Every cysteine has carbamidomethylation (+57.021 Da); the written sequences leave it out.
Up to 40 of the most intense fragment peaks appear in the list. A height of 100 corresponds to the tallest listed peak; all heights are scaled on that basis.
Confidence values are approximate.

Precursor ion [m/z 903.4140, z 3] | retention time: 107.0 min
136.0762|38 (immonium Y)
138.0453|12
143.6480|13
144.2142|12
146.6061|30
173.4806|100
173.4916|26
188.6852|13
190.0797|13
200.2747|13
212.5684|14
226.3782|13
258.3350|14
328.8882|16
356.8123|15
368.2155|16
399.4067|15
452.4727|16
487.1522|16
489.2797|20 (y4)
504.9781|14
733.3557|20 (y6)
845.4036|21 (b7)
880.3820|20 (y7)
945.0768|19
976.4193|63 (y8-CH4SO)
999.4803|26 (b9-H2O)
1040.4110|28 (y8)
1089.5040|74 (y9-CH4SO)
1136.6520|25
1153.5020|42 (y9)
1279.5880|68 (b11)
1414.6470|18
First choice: (pyro)-QITKEDFATFDYILCM(ox)DESNLR, fairly confident, 90%
Chemical formula: C118H178N28O41S2
Precursor error: +2.1 ppm
Bond coverage: 7 of 21
From protein: Low molecular weight phosphotyrosine protein phosphatase (ACP1, P24666)
Organism: Homo sapiens
Order not shown by the fragments: Q1-F7, A8-D11, Y12-I13, D17-E18, S19-R22

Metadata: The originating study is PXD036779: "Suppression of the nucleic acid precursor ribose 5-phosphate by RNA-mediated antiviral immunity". Sample from Homo sapiens. Recorded for this sample: strain: HEK293 (PKR suppressed); material: cells; time: 48 h after transfection; extract: GFP-Trap pull-down, tryptic digest. The digestion used trypsin. Note that the instrument was Orbitrap Fusion.